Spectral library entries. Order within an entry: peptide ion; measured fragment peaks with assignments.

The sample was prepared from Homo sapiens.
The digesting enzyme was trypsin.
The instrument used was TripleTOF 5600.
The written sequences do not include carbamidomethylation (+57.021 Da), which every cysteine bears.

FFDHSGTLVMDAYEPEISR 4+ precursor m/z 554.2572
-----
[84.05,7.2]
[86.10,14.7] [immonium L/I]
[102.06,11.5] [immonium E]
[120.08,15.6] [immonium F]
[136.08,22.9] [immonium Y]
[199.11,8.3]
[207.11,9.7]
[215.09,6.1]
[227.10,12.1]
[245.13,8.1]
[247.07,7.3]
[274.12,8.1] [b4 2+]
[293.11,6.4] [YE internal]
[301.17,20.5] [y5 2+]
[375.23,15.4]
[375.24,16.2] [y3]
[422.18,8.9]
[432.24,6.5]
[439.22,6.0]
[468.75,7.2]
[486.27,7.2] [y4-H2O]
[487.25,6.4] [y4-NH3]
[488.75,10.0]
[502.74,8.0] [b9 2+]
[504.27,9.8]
[504.29,14.5] [y4]
[520.83,7.7]
[521.25,7.2]
[549.29,12.0]
[567.27,6.5]
[576.29,8.1]
[584.29,6.9]
[601.33,100.0] [y5]
[601.36,9.8]
[602.36,9.8]
[616.77,5.9] [b11-H2O 2+]
[625.78,6.0] [b11 2+]
[626.27,7.2]
[646.36,6.4]
[661.29,7.0] [b12 2+]
[691.31,8.9]
[712.37,8.3] [y6-H2O]
[730.37,15.4] [y6]
[740.32,7.2]
[744.40,7.3]
[748.36,6.7]
[758.34,7.2]
[792.32,8.8] [b7]
[805.34,6.4]
[805.37,7.2]
[806.44,6.1]
[877.40,7.5]
[887.44,7.4]
[905.38,6.5]
[905.41,24.3] [b8]
[905.44,11.5]
[906.38,8.0]
[936.53,9.1]
[1004.47,7.4]
[1004.50,13.9] [b9]
[1005.47,14.0]
[1250.51,8.2]
[1321.57,14.6]
[1321.60,8.0] [b12]
-----
Confidence: 0.99

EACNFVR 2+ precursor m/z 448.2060
-----
[86.09,18.1]
[110.07,17.6]
[120.08,16.5] [immonium F]
[130.09,16.5]
[133.05,15.9]
[136.07,31.9]
[169.06,19.8]
[175.12,80.2] [y1]
[189.08,22.9]
[246.12,17.6]
[251.10,62.6]
[251.11,56.6]
[252.14,17.1]
[274.12,18.1]
[274.19,41.7] [y2]
[275.08,17.6]
[279.10,25.8]
[301.14,17.6]
[314.17,16.8]
[339.13,18.1]
[343.11,23.5] [b3-H2O]
[348.17,17.6] [y5 2+]
[355.17,28.0]
[357.23,16.5]
[396.24,28.0]
[413.20,28.0]
[418.25,19.8]
[421.26,81.3] [y3]
[431.20,25.3]
[439.73,18.7]
[457.15,19.8] [b4-H2O]
[526.28,17.5]
[532.29,18.7]
[535.24,23.1]
[535.30,53.2] [y4]
[535.32,14.8]
[547.29,39.0]
[547.31,16.5]
[550.28,29.0]
[550.31,24.2]
[587.28,18.1]
[604.21,14.9] [b5-H2O]
[615.27,23.5]
[618.30,35.2]
[618.32,76.9]
[618.35,20.9]
[633.36,22.6]
[636.26,15.4]
[678.32,14.7]
[685.41,15.7]
[695.31,30.2]
[695.34,40.7] [y5]
[710.31,39.6]
[710.33,100.0]
[710.35,28.0]
[711.42,25.3]
[713.33,25.7]
[725.39,19.7]
[766.35,17.6] [y6]
[807.35,40.7]
-----
Confidence: 0.98

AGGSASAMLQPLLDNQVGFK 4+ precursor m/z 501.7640
-----
[84.05,37.4] [immonium Q-NH3]
[86.10,71.4] [immonium L/I]
[101.07,20.8] [a2]
[129.10,30.2] [y1-H2O]
[130.09,20.8] [y1-NH3]
[141.07,21.9]
[147.11,24.9] [y1]
[183.15,20.9] [PL-CO internal]
[197.12,33.2]
[199.18,26.0]
[211.15,41.9] [PL internal]
[212.10,20.8]
[215.14,29.1]
[225.12,33.6]
[229.12,24.9]
[235.11,24.9]
[242.15,25.0] [LQ internal]
[255.11,29.1] [b4-H2O]
[273.12,29.1] [b4]
[324.22,20.8]
[326.16,33.2]
[342.16,37.5]
[351.20,52.4] [y3]
[353.18,58.5]
[358.14,20.8] [DNQ internal]
[367.19,20.8]
[368.16,20.8]
[371.20,25.0]
[373.19,25.0] [MLQ internal]
[373.68,21.9]
[389.24,22.6]
[395.19,25.2] [y7-H2O 2+]
[405.19,24.9]
[414.24,23.0]
[439.26,33.2]
[450.27,84.2] [y4]
[476.27,67.2]
[484.20,29.1]
[553.30,37.4] [PLLDN internal]
[561.32,29.1]
[565.81,51.8] [y10 2+]
[571.32,21.9]
[579.33,20.9]
[589.35,42.6]
[615.27,29.1]
[620.84,29.2] [y11-H2O 2+]
[633.27,50.2] [b8]
[690.39,58.6]
[692.36,51.7] [y6]
[728.35,21.9] [b9-H2O]
[791.39,30.2]
[807.40,100.0] [y7]
[819.43,29.1]
[856.39,20.8] [b10-H2O]
[874.41,50.3] [b10]
[888.46,20.8]
[903.47,20.8] [y8-NH3]
[906.47,50.9]
[920.48,83.4] [y8]
[920.53,29.1]
[1033.57,42.6] [y9]
[1113.60,21.9] [y10-NH3]
[1131.61,21.9]
-----
Confidence: 0.99

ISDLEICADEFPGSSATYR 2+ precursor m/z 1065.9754
-----
[86.10,17.7] [immonium L/I]
[136.07,17.7] [immonium Y]
[175.12,15.8] [y1]
[201.12,15.4] [b2]
[215.14,18.6]
[229.12,15.4]
[243.13,25.5]
[272.17,20.3]
[274.13,12.7]
[285.14,16.5]
[311.12,15.1]
[316.15,38.6] [b3]
[330.16,17.8]
[338.18,14.0] [y2]
[347.10,20.2] [CAD internal]
[358.16,20.2] [DLE internal]
[383.21,14.0]
[385.15,15.4]
[417.19,13.3]
[427.19,27.8]
[429.23,15.8] [b4]
[439.23,14.0] [y3]
[445.18,41.8]
[447.14,20.2]
[467.11,35.9]
[469.10,28.0]
[476.26,17.2]
[506.23,13.3]
[538.13,28.1]
[539.31,12.7]
[540.27,20.2] [b5-H2O]
[558.27,53.8] [b5]
[597.30,20.2] [y5]
[646.33,15.8]
[653.16,45.7]
[719.35,17.7]
[741.34,22.8] [y7]
[753.23,13.3]
[838.38,95.2]
[838.42,100.0] [y8]
[985.42,17.7]
[985.47,40.9] [y9]
[996.55,49.0]
[997.53,28.5]
[997.60,17.7]
[998.51,15.2]
[1096.51,23.4] [y10-H2O]
[1114.49,25.5]
[1114.52,51.0] [y10]
[1115.51,15.7]
[1159.62,17.7]
[1160.56,17.7]
[1160.63,55.6]
[1229.52,40.6]
[1230.58,20.2]
[1272.71,15.2]
[1273.71,35.6]
[1274.67,20.2]
[1300.57,33.8] [y12]
[1301.53,13.3]
[1460.57,90.1]
[1460.63,81.8] [y13]
[1460.66,30.8]
[1461.55,15.1]
-----
Confidence: 0.99

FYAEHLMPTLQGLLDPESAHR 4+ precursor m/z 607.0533
-----
[86.10,34.2] [immonium L/I]
[110.07,18.5]
[120.08,44.3] [immonium F]
[175.12,18.5] [y1]
[186.09,18.5] [QG internal]
[235.13,12.4]
[244.09,15.4]
[283.15,20.2] [a2]
[311.14,12.3] [b2]
[332.12,14.0]
[349.19,16.2]
[360.12,12.3]
[380.19,13.2]
[385.17,13.2]
[396.17,12.3]
[417.14,12.3]
[440.24,12.4]
[455.19,12.4]
[470.24,49.8] [y4]
[494.24,13.3]
[509.26,12.3]
[537.27,12.3]
[567.27,13.2]
[582.28,24.7]
[592.29,15.5]
[599.28,17.1] [y5]
[599.31,13.2]
[603.39,16.2]
[620.26,16.2]
[634.30,10.1]
[675.34,12.3]
[694.84,12.3] [b12 2+]
[696.30,18.5]
[696.33,21.9]
[696.35,100.0] [y6]
[696.38,21.6]
[697.32,26.1]
[745.32,12.3]
[761.35,21.6] [b6]
[761.39,18.5]
[762.36,27.8]
[780.38,18.8]
[811.38,33.9] [y7]
[864.42,15.5]
[892.40,30.9] [b7]
[924.46,28.6] [y8]
[927.46,15.5]
[955.62,9.3]
[1037.54,9.3] [y9]
[1072.46,12.3]
[1159.60,9.3]
[1204.66,13.2]
[1205.64,10.9]
[1305.71,6.2]
-----
Confidence: 0.99